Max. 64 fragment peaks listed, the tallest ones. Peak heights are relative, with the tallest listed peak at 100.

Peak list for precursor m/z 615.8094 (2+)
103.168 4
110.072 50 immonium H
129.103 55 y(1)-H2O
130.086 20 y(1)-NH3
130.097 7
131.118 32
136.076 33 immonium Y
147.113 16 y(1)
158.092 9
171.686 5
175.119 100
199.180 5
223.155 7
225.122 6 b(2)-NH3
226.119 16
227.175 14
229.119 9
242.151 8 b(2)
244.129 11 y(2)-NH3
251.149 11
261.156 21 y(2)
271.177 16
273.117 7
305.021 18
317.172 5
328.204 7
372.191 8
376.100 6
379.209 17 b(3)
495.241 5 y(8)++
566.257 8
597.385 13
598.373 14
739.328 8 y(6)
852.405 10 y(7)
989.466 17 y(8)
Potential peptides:
1. IQHLDEAYNK: very strong
Modifications: none; Elemental formula: C54H83N15O18; Theoretical neutral mass: 1229.6041 Da; Error: +0.2 ppm; Intensity explained: 46%; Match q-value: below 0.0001; Protein match: Uncharacterized protein YvfG (yvfG, P71066); Position in protein: 56-65; Neutral mass: 1229.604 Da

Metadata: Species: Bacillus subtilis subsp. subtilis str. 168. Sample conditions: strain: 168. The sample was digested using trypsin. Which instrument? Q Exactive.